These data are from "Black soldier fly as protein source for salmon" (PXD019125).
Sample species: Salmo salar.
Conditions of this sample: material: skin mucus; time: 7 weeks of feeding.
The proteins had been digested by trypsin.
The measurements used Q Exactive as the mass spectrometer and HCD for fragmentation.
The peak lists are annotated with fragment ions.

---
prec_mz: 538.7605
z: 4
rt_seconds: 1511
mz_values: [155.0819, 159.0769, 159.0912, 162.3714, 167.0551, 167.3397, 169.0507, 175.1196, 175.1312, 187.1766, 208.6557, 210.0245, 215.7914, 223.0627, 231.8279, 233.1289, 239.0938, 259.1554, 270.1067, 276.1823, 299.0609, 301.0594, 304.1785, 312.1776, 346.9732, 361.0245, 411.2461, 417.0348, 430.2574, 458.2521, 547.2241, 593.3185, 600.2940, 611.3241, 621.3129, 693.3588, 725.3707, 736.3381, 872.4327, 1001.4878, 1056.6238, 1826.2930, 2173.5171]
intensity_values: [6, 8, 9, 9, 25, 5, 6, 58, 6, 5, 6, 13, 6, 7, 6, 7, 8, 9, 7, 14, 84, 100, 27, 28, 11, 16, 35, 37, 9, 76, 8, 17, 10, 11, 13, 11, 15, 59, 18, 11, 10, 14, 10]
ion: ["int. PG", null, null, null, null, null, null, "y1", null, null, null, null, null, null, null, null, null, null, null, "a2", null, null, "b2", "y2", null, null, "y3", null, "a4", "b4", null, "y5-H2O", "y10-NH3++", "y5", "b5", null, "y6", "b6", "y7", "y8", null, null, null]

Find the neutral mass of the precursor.
2151.013 Da, i.e. (m/z − 1.00728) × 4.

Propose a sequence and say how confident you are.
1. RFPGYDAESKEFNAEVHR 99%

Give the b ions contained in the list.
b2, b4, b5 and b6.

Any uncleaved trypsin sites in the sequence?
The enzyme failed to cut after R1 and K10, giving a count of 2.